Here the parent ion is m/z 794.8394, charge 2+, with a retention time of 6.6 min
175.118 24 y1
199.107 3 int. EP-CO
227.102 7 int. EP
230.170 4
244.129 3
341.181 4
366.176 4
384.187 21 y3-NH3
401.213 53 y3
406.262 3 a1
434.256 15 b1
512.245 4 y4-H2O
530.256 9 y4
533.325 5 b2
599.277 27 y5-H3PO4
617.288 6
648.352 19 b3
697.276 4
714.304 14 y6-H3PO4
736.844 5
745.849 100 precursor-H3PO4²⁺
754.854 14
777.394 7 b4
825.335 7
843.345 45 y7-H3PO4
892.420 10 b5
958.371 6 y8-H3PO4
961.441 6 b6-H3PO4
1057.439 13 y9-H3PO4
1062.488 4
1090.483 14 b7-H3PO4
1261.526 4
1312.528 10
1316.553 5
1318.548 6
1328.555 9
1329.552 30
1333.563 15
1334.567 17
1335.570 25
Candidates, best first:
* (tmtpro)-EVDEDS(ph)EPER (prob. 0.99)
Intensity explained: 70%
Bond coverage: 8 of 9
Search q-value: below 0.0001
Taxon: Homo sapiens
Order not fixed by the main ion series: P8-E9

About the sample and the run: The sample under study is from Homo sapiens. Experimental condition: strain: RPE1; material: cells; tmt mix: wild type and Cdh1 mutant, barasertib and untreated. Enzymatic digestion was performed using trypsin. Acquired on Orbitrap Eclipse with HCD.